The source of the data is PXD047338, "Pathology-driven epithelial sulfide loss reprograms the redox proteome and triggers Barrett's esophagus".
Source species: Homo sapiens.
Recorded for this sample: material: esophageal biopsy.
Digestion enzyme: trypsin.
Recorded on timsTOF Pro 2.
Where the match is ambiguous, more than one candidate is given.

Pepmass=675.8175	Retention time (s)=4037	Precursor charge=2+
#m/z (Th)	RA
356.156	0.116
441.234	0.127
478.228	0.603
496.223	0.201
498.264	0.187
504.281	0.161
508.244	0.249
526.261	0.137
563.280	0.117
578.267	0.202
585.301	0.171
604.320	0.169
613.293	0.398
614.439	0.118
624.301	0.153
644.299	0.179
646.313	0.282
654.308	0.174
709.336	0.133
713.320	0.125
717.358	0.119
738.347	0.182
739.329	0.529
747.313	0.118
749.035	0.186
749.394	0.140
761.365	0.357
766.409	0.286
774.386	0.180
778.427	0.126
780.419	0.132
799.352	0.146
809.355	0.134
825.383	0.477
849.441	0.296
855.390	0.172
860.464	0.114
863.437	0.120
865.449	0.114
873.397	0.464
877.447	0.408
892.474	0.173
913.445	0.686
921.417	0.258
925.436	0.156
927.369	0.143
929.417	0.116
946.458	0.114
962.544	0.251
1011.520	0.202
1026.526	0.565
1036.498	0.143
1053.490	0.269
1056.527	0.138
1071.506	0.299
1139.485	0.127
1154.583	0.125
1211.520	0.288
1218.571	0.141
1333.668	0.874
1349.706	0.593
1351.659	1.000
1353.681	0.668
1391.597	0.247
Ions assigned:
b5 356.156
y4 478.228
a7 498.264
b7-H2O 508.244
b7 526.261
a8 585.301
b8 613.293
y6 738.347
y7 825.383
b10-H2O 855.390
b10 873.397
b12-H2O 1053.490
b12 1071.506
b13 1218.571
Candidates:
1) GGPGSAVSPYPTFN - strong, 90%
Elemental formula: C61H87N15O20
Theoretical neutral mass: 1349.6252 Da
Precursor mass error: -3.5 ppm
Matched intensity: 24%
Bonds covered: 6 of 13
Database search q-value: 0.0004
Protein's organism: Homo sapiens
Observed mass: 1349.620 Da
Peptide ends: one end was not made by the enzyme